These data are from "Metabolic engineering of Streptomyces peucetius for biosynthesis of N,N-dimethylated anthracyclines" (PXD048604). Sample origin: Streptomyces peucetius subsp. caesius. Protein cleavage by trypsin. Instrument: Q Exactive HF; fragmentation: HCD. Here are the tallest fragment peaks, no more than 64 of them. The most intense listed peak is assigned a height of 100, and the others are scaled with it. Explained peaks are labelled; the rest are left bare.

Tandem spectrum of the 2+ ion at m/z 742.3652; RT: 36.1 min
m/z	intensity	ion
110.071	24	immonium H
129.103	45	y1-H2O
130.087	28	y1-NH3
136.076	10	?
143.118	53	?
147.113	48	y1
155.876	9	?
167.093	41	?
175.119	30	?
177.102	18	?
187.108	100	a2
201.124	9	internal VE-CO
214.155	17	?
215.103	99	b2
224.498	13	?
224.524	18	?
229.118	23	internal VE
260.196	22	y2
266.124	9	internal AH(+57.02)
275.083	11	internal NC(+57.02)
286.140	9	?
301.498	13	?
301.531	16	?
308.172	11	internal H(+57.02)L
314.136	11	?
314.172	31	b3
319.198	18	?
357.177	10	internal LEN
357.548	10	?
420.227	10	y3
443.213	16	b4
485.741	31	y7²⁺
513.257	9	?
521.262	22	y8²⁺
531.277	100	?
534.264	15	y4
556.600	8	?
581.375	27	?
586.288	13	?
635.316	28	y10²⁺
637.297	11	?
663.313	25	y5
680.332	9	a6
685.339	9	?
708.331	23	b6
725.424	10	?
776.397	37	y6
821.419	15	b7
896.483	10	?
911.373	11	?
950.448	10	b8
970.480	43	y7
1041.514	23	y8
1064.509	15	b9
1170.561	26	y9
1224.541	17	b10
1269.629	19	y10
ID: DVVEAH(+57.02)LENC(+57.02)LK
Assignment confidence: probable, 90%
PTMs: carbamidomethylation on H6 and carbamidomethylation on C10; Formula: C62H102N18O22S; Calculated mass: 1482.7137 Da; Explained intensity: 63%; Backbone bonds with an ion: 10 of 11; Precursor neutral mass: 1482.716 Da; Order not fixed by the main ion series: D1-V2